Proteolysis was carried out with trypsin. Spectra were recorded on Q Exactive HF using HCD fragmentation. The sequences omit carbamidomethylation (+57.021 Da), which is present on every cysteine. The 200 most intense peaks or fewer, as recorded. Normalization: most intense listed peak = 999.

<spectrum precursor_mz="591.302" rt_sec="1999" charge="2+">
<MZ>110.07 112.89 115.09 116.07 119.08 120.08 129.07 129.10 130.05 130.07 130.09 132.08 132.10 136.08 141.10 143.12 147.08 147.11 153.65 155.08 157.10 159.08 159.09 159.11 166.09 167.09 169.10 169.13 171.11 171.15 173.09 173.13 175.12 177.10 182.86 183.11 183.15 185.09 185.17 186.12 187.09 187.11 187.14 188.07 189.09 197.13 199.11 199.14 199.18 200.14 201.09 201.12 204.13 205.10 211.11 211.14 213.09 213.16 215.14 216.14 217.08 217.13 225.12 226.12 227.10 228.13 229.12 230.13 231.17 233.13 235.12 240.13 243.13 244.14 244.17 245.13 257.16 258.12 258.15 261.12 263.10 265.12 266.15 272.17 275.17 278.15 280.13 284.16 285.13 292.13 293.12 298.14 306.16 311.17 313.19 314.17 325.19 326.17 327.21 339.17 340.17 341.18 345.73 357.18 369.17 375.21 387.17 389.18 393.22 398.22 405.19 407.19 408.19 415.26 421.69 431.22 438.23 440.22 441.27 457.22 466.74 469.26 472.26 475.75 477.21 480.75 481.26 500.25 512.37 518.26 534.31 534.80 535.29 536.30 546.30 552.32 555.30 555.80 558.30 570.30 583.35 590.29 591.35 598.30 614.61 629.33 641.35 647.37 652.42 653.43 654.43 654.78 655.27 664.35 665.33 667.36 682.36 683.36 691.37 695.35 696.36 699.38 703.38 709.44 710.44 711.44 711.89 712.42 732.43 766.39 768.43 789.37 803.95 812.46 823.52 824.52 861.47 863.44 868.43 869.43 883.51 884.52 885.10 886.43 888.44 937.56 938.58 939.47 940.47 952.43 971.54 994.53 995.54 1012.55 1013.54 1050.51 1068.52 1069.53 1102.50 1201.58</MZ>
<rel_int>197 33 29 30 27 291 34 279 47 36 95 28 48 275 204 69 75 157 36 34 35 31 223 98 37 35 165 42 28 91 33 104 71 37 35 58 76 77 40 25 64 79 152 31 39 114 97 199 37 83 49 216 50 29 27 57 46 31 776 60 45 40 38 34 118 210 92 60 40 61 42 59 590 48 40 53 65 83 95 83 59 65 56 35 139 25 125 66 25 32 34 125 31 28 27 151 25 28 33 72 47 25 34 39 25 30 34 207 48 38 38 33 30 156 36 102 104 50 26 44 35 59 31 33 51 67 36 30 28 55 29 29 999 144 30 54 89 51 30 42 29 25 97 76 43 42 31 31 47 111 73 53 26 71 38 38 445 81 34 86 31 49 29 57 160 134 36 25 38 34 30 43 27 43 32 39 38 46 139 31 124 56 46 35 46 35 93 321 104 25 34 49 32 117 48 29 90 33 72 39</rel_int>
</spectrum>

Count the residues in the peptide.
9 residues in total.

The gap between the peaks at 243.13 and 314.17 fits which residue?
The separation is 71.04, consistent with alanine (A) at residue mass 71.04.

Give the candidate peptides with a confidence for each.
LEAWFPYQK
P(correct): 99%

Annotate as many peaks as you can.
535.29 [y4] | 215.14 [a2] | 243.13 [b2] | 682.36 [y5] | 939.47 [y7] | 120.08 [F immonium] | 129.10 [y1-H2O] | 136.08 [Y immonium] | 159.09 [W immonium] | 389.18 [internal PYQ] | 147.11 [y1] | 314.17 [b3] | 275.17 [y2] | 868.43 [y6] | 438.23 [y3] | 940.47 [y7+i] | 130.09 [y1-NH3] | 1068.52 [y8] | 258.12 [internal AW] | 261.12 [internal PY] | 683.36 [y5+i] | 257.16 [y2-H2O] | 233.13 [internal PY-CO] | 216.14 [a2+i] | 230.13 [internal AW-CO] | 518.26 [y4-NH3] | 245.13 [internal FP] | 244.14 [b2+i] | 217.13 [internal FP-CO] | 665.33 [y5-NH3] | 225.12 [b2-H2O] | 405.19 [internal AWF] | 387.17 [internal EAW] | 292.13 [internal YQ] | 869.43 [y6+i] | 408.19 [internal FPY] | 500.25 [b4] | 1050.51 [y8-H2O]

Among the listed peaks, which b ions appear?
b2, b3 and b4.

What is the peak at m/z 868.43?
That peak, m/z 868.43, is y6: the last 6 residues (WFPYQK), charge 1+.

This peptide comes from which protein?
Serine--tRNA ligase, cytoplasmic (SES1, P07284), residues 354 to 362.